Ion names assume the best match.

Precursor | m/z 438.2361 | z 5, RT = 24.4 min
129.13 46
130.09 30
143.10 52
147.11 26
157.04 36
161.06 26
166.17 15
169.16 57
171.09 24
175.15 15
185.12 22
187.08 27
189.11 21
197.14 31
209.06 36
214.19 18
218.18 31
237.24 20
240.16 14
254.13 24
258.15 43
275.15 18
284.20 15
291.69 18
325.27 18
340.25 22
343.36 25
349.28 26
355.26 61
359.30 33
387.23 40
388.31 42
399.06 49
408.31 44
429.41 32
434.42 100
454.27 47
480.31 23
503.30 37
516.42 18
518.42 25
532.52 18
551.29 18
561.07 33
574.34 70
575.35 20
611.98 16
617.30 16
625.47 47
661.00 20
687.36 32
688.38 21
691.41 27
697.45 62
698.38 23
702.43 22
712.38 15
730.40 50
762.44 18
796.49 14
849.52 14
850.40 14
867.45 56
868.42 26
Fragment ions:
y1 +K 147.11
y2 +A 218.18
y3 +H 355.26
y4 +V 454.27
y5(2+) +K 291.69
y6 +D 697.45
y6(2+) 349.28
y7 +V 796.49
b2 +RT 258.15
b3 +E 387.23
b5 +ET 617.30
b6 +L 730.40
b9(2+) +HPV 532.52
b10(2+) +G 561.07
b11(2+) +E 625.47
b2-18 240.16
b6-18 712.38
a3 359.30
a6 702.43
a1 or y1-18 129.13
b7(2+) or y8(2+) 434.42
y13(2+) or b12(2+) 661.00
y8-18 or b7-18 849.52
y6 M+1 698.38
Rank 1: RTEETLHPVGEAAVDKVHAK
Conf.: high, 99%
Other candidates: n/a
Formula: C94H155N29O31; Calculated mass: 2186.1444 Da; Mass error: -0.1 ppm; Explained intensity: 42%; Cleavages seen: 14 of 19; Protein match: Propionyl-CoA carboxylase beta chain (MSMEG_1813, A0QTE7); Location: 28-47; Stretches of unproven order: R1-T2, E4-T5, H7-V9

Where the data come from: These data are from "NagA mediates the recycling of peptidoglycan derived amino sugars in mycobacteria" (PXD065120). The sample was obtained from Mycolicibacterium smegmatis. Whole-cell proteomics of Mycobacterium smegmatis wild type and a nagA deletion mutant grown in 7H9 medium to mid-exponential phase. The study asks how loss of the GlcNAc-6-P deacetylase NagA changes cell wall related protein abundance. Conditions of this sample: material: whole cells; medium: Middlebrook 7H9; time: mid-exponential phase (OD600 0.8); genotype: nagA deletion mutant. The protein sample was treated with trypsin for digestion. What were the spectra measured on? Orbitrap Fusion. Fragment masses are of low resolution, good to about 0.5 m/z.